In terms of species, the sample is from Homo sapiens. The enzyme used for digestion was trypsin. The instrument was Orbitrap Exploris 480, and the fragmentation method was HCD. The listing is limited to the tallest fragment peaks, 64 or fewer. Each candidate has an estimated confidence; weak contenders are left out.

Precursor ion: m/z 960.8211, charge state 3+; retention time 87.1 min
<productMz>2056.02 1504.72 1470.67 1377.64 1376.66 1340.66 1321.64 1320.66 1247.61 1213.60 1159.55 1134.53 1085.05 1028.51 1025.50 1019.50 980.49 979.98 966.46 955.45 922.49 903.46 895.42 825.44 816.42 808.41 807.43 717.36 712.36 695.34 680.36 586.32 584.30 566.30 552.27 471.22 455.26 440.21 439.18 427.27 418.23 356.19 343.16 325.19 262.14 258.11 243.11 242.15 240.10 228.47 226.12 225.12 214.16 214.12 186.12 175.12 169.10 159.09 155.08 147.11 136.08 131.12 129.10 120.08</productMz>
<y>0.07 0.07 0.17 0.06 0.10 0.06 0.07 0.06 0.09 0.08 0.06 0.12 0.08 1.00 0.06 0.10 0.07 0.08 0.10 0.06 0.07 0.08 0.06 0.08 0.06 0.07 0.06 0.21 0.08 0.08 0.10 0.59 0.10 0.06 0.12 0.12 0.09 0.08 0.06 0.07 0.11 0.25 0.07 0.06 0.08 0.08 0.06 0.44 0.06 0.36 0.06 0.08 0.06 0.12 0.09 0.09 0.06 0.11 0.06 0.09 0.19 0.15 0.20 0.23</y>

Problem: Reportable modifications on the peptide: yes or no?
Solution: The answer is no.

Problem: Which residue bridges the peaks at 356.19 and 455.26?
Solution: They sit 99.07 apart, and that matches valine (V) (residue mass 99.07).

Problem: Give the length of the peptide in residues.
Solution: The peptide is 26 residues long.

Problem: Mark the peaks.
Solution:
129.10	y1-18
147.11	y1
169.10	internal PA
186.12	internal NV-28
214.12	internal NV
214.16	a2
225.12	b2-17
226.12	internal PAG
240.10	internal EQ-18
242.15	b2
243.11	internal QN
258.11	internal EQ
262.14	y2
343.16	internal NVE
356.19	b3
418.23	y4
427.27	a4
439.18	internal PPDE
440.21	internal PAGVD
455.26	b4
471.22	internal QNVE
552.27	internal PPDEI
566.30	b5-18
584.30	b5
586.32	y6
680.36	internal PPDEIK
695.34	b6-17
712.36	b6
717.36	y7
807.43	b7-18
808.41	b7-17
816.42	y8
825.44	b7
903.46	y9
922.49	b8
979.98	y18^2
980.49	b17-18^2
1019.50	y19-18^2
1028.51	y19^2
1085.05	y20^2
1134.53	y11
1213.60	y22^2
1247.61	y12
1376.66	y13
1504.72	y14
2056.02	y19

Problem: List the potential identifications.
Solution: {"LQNVEQLPPDEIKELCQSVMPAGVDK": 0.99}

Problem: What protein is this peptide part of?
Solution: Nuclear pore complex protein Nup205 (NUP205, Q92621), residues 1840 to 1865.

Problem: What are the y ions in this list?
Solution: y1, y2, y4, y6, y7, y8, y9, y11, y12, y13, y14, y18, y19, y20 and y22.

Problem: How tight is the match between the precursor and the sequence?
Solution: Calculated m/z 960.8209 implies an error of +0.2 ppm.

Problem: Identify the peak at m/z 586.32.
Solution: It is y6 at m/z 586.32: the last 6 residues (PAGVDK), charge 1+.